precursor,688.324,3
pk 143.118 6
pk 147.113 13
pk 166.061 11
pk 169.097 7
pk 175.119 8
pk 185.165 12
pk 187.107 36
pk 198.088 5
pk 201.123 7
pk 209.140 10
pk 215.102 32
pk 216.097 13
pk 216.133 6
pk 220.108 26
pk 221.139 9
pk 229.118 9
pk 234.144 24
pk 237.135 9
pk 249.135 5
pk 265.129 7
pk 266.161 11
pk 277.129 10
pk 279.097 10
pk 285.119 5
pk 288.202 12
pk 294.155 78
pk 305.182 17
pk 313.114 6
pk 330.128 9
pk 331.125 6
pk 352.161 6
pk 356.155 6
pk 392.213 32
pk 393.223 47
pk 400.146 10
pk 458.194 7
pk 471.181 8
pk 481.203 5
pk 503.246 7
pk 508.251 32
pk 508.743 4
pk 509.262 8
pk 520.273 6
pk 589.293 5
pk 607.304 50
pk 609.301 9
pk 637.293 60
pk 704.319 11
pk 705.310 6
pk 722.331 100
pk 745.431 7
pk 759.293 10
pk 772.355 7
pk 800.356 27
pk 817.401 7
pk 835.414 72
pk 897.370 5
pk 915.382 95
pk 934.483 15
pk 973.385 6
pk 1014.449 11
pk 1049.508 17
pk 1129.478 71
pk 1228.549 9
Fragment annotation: y1 147.113, y2 234.144, y3 305.182, y4 392.213, y5 520.273, y6 607.304, y7 722.331, y8 835.414, y9 934.483, y10 1049.508, b2 294.155, b3 393.223, b4 508.251, b5 637.293, b6 800.356, b7 915.382, b7++ 458.194, b8 1014.449, b9 1129.478, b10 1228.549, b13++ 772.355, y2-H2O 216.133, y5-NH3 503.246, y6-H2O 589.293, y7-H2O 704.319, y7-NH3 705.310, y8-H2O 817.401, b7-H2O 897.370, a2 266.161, a5 609.301, internal VD-CO 187.107, internal SQ-H2O 198.088, internal ID-CO 201.123, internal HV-CO 209.140, internal VD 215.102, internal SQ 216.097, internal ID 229.118, internal HV 237.135, internal YD 279.097, internal DSQ-H2O 313.114, internal DVD 330.128, internal DSQ 331.125, internal HVD 352.161, internal HVDE 481.203
Best match: (cam)-VHVDEYDVDVIDSQSASK
Confidence: low, 60%
Next best: VH(cam)VDEYDVDVIDSQSASK [very low, 15%]; another sequence or form [very low, 25%]
Same sequence; the site is what is uncertain.
Neutral mass: 2061.950 Da

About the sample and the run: Biological source: Escherichia coli. Digest: trypsin. Fragmentation was carried out by HCD, with Q Exactive as the instrument.